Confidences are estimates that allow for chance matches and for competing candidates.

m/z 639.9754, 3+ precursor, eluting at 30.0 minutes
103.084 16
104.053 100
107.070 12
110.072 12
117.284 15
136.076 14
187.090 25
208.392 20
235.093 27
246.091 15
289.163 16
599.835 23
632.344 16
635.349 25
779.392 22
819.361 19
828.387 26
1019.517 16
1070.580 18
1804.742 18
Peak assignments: 289.163 y(2) +NR, 632.344 y(5) +ITE, 1070.580 y(10), 599.835 y(12)++ +GA, 635.349 y(13)++ +A, 779.392 y(16)++ +SNS, 246.091 b(2) +MN, 828.387 y(17)-NH3++, 104.053 imm M
Leading candidate: MNDSNSAGAGGPVKITENR
Certainty: 0.90
Error: +1.7 ppm | Intensity explained: 57% | Bonds covered: 7 of 18 | Precursor neutral mass: 1916.904 Da | Order taken from the database: M1-N2, S4-S6, G8-A9, G10-K14, I15-E17, N18-R19

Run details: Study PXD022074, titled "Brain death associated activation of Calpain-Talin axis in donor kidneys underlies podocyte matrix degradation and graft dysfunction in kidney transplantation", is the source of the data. Source organism: Homo sapiens. Sample details: run type: fraction series; material: kidney cortex biopsy, pooled; fraction: gel slice 20. The protease here was trypsin. Note that the instrument was Q Exactive HF.